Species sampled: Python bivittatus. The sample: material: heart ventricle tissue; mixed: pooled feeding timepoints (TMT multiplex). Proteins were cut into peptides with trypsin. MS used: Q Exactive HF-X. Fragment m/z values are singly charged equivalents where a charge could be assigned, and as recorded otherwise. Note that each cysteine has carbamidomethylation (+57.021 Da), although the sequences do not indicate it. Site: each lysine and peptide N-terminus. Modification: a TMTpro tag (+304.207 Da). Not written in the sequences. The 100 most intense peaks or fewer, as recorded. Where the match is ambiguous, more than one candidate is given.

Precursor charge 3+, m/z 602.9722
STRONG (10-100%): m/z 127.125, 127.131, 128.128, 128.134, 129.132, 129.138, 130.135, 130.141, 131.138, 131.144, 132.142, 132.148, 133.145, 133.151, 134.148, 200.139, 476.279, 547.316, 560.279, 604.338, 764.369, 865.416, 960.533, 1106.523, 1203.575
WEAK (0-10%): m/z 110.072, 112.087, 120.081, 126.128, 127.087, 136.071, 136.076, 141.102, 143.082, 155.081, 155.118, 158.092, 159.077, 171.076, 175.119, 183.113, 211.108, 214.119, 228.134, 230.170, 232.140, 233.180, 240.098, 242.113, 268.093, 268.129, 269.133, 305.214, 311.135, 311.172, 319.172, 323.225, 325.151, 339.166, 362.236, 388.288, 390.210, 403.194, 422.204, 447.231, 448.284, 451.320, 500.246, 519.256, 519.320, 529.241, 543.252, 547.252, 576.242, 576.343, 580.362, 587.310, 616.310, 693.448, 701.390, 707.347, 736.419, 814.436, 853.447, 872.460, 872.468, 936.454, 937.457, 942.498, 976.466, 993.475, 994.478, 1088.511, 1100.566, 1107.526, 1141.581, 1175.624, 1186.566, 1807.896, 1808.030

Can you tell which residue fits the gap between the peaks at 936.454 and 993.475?
The two peaks differ by 57.021; this matches glycine (G), residue mass 57.021.

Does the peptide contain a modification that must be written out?
Yes, it has oxidation on P6 and oxidation on P12.

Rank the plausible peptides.
GNAGPP[Oxidation]GATGFP[Oxidation]GASGR (confidence 90%)

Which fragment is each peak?
560.279 y6, 1106.523 y12, 134.148 reporter ion, 547.316 b3, 476.279 b2, 131.138 reporter ion, 764.369 y8, 133.145 reporter ion, 129.132 reporter ion, 128.128 reporter ion, 865.416 y9, 130.141 reporter ion, 132.148 reporter ion, 133.151 reporter ion, 132.142 reporter ion, 128.134 reporter ion, 131.144 reporter ion, 130.135 reporter ion, 127.125 reporter ion, 129.138 reporter ion, 1203.575 y13, 127.131 reporter ion, 126.128 reporter ion, 1088.511 y12-H2O, 268.129 GPP[Oxidation] internal, 120.081 Imm-F, 543.252 y6-NH3, 175.119 y1, 701.390 b5, 707.347 y7, 447.231 y5, 519.320 a3, 242.113 P[Oxidation]GA internal, 171.076 P[Oxidation]G internal, 305.214 whole tag, 1107.526 y12 13C, 183.113 PP[Oxidation]-CO internal, 993.475 y11, 339.166 AGPP[Oxidation] internal, 325.151 GPP[Oxidation]G internal, 211.108 PP[Oxidation] internal, 362.236 b1, 319.172 y3, 942.498 b8, 814.436 b6, 936.454 y10, 127.087 GP-CO internal, 587.310 b4-NH3, 143.082 P[Oxidation]G-CO internal, 158.092 y1-NH3, 232.140 y2, 112.087 Imm-R-NH3, 547.252 P[Oxidation]GATGF internal, 448.284 a2, 390.210 y4, 853.447 b7-H2O, 269.133 GPP[Oxidation] internal 13C, 155.081 GP internal, 1100.566 b10, 159.077 TG internal

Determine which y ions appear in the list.
y1, y2, y3, y4, y5, y6, y7, y8, y9, y10, y11, y12 and y13.